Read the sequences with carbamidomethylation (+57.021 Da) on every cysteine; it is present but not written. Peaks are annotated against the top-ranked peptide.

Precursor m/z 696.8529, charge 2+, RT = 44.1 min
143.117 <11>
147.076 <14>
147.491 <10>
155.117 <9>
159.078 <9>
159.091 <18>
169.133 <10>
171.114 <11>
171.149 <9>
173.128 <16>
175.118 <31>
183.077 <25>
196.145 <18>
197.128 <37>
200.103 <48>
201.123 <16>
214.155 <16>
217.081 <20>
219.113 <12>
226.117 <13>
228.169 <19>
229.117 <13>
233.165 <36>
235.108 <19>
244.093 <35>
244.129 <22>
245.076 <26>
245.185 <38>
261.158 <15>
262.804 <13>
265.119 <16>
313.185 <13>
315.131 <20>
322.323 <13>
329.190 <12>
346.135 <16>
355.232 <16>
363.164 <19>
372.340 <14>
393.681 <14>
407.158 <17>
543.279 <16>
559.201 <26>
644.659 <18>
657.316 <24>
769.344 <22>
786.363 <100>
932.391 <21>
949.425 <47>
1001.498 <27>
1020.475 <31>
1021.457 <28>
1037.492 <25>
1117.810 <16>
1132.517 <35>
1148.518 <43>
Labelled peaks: 245.185 is y2+, 228.169 is b2+, 543.279 is b5+, 657.316 is b6+, 786.363 is b7+, 393.681 is b7++, 949.425 is b8+, 1020.475 is b9+, 1148.518 is b10+, 355.232 is y3-H2O+, 769.344 is b7-NH3+, 932.391 is b8-NH3+, 313.185 is internal AQI, 315.131 is internal EAN, 363.164 is internal YAQ, 407.158 is internal NEY
Putative IDs:
- VKDEANEYAQIL | confident, 99%
Modified residues: none; Molecular formula: C61H97N15O22; Calculated monoisotopic mass: 1391.6933 Da; Bond coverage: 7 of 11; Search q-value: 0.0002; From protein: 40S ribosomal protein S6 (MMYC01_200757, A0A175WH16); Protein positions: 203-214; Order not shown by the fragments: V1-K2, D3-A5

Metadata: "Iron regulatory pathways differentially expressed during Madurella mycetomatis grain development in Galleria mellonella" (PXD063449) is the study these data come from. This sample is of Madurella mycetomatis origin. The sample: strain: MM55; material: mycelia; treatment: iron limitation; time: 7 days; medium: iron-deplete yeast nitrogen base with glucose and glutamine, pH 6.5; extract: SDS lysate, FASP tryptic digest. Enzyme used for proteolysis: trypsin. MS/MS on Q Exactive, fragmentation by HCD.